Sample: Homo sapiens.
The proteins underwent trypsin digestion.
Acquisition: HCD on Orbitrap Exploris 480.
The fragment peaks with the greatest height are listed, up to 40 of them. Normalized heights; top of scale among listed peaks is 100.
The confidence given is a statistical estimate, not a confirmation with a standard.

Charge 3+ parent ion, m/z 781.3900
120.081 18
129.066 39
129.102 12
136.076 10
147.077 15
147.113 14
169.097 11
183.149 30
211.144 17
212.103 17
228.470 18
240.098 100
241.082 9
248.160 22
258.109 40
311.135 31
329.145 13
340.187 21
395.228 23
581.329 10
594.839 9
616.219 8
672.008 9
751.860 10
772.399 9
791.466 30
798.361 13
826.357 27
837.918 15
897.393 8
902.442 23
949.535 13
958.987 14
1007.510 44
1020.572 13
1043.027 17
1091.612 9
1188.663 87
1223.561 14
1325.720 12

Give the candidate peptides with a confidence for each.
EQAPLEMSMHPAASAPLSVFTK
Probability: 99%

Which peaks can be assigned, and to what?
Imm-F 120.081; y1-H2O 129.102; y1 147.113; int(AP) 169.097; int(PL-CO) 183.149; int(PL) 211.144; b2-H2O 240.098; b2-NH3 241.082; y2 248.160; b2 258.109; b3-H2O 311.135; b3 329.145; int(PLE) 340.187; y3 395.228; y5 581.329; y12^2 594.839; y19^3 672.008; y15^2 772.399; y7 791.466; y16^2 837.918; y17^2 902.442; y9 949.535; y18^2 958.987; y19^2 1007.510; y10 1020.572; y20^2 1043.027; y11 1091.612; y12 1188.663; y13 1325.720